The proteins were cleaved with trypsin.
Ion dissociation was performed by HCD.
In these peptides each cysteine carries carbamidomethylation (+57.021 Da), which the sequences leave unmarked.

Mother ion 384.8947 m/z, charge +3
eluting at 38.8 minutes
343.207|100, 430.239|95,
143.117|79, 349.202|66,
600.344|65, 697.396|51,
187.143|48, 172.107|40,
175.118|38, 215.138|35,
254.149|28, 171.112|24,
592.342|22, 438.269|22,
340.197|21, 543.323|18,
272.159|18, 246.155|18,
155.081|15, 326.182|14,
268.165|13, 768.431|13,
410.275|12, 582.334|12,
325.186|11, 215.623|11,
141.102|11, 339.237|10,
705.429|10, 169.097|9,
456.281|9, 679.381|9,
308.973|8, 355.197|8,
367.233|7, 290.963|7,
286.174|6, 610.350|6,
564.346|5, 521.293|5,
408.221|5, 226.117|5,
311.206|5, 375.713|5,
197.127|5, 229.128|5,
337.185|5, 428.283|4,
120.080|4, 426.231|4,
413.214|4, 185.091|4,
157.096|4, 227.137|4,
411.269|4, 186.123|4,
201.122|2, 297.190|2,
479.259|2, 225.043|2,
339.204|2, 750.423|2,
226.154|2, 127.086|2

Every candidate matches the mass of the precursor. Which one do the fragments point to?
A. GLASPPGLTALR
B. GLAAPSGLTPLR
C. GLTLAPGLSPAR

C, sequence GLTLAPGLSPAR. Matching b and y ions: 3 for A, 3 for B and 15 for C.

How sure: almost certain, 99%
Annotation:
175.118: y1
246.155: y2
343.207: y3
172.107: y3²⁺
430.239: y4
215.623: y4²⁺
543.323: y5
600.344: y6
697.396: y7
349.202: y7²⁺
768.431: y8
171.112: b2
272.159: b3
456.281: b5
610.350: b7
229.128: y2-NH3
326.182: y3-NH3
413.214: y4-NH3
582.334: y6-H2O
679.381: y7-H2O
340.197: y7-H2O²⁺
750.423: y8-H2O
375.713: y8-H2O²⁺
254.149: b3-H2O
367.233: b4-H2O
438.269: b5-H2O
592.342: b7-H2O
705.429: b8-H2O
143.117: a2
428.283: a5
127.086: internal-PG-CO
141.102: internal-AP-CO
155.081: internal-PG
157.096: internal-SP-CO
169.097: internal-AP
185.091: internal-SP
187.143: internal-LT-CO
197.127: internal-LT-H2O
201.122: internal-LS
215.138: internal-LT
226.117: internal-APG
268.165: internal-PGL
286.174: internal-TLA
339.204: internal-LAPG
355.197: internal-PGLS